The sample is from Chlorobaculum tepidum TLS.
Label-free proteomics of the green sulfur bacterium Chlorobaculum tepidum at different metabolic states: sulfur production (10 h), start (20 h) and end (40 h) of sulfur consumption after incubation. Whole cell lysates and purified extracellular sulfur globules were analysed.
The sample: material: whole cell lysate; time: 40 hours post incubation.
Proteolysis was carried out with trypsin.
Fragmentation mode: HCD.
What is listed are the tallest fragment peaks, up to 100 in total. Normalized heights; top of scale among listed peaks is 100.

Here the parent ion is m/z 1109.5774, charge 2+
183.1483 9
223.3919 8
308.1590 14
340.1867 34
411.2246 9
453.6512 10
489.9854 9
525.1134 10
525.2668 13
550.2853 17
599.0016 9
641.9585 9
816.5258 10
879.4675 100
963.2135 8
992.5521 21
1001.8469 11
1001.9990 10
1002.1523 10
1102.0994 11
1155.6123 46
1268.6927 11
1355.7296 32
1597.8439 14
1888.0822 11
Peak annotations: 308.1590 b3; 340.1867 int(PLE); 411.2246 int(PLEA); 525.2668 int(PLEAN); 550.2853 b5; 879.4675 y7; 992.5521 y8; 1155.6123 y9; 1268.6927 y10; 1355.7296 y11; 1597.8439 y13
First choice: (-17.03)-QVPLEANQSIYIPVEELHR - 90%
Calculated mass: 2217.1430 Da
Error: -1.2 ppm
Share of listed intensity explained: 70%
Bond coverage: 8 of 18
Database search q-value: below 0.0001
Protein: mannose-1-phosphate guanylyltransferase (CT0309, Q8KFL7)
Position in protein: 417-435
Protein's organism: Chlorobaculum tepidum